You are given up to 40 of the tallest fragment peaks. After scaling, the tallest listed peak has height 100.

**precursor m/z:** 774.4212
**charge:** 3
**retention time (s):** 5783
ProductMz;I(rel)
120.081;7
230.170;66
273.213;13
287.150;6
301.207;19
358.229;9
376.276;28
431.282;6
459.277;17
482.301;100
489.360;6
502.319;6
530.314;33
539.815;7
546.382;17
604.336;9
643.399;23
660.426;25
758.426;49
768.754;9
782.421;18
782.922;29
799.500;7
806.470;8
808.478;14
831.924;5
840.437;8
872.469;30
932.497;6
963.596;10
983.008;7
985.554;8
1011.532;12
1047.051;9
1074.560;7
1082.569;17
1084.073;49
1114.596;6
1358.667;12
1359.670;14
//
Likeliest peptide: [+229.1629]-AGTAIDNIEEDFRNGLK[+229.1629], probability 99%
Modified residues: a TMT 6/10/11-plex tag on the N-terminus and a TMT 6/10/11-plex tag on K17; Molecular formula: C95[13C]8H167N25[15N]2O33; Explained intensity: 80%; Bond coverage: 15 of 16; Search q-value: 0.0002; Organism: Drosophila melanogaster; Order taken from the database: F12-R13
Peak annotations: 376.276 y1 +K[+229.1629] | 489.360 y2 +L | 546.382 y3 +G | 660.426 y4 +N | 963.596 y6 +FR | 482.301 y6++ | 539.815 y7++ +D | 604.336 y8++ +E | 782.421 y11++ +NIE | 301.207 b1 +[+229.1629]-A | 358.229 b2 +G | 459.277 b3 +T | 530.314 b4 +A | 643.399 b5 +I | 758.426 b6 +D | 872.469 b7 +N | 985.554 b8 +I | 1114.596 b9 +E | 1358.667 b11 +ED | 799.500 y5-NH3 | 273.213 a1 | 431.282 a3 | 502.319 a4 | 768.754 precursor-NH3+++ | 120.081 Imm-F | 230.170 cleaved tag | 782.922 y11++ 13C | 1359.670 b11 13C

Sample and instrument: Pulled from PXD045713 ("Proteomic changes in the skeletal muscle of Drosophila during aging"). The sample was taken from Drosophila melanogaster. Experimental condition: run type: fraction series; strain: w1118; material: thorax (skeletal muscle), male; mixed conditions: age 1 week and 8 weeks; fraction: 13. Digest: trypsin. MS2 spectra: HCD, acquired on Orbitrap Fusion.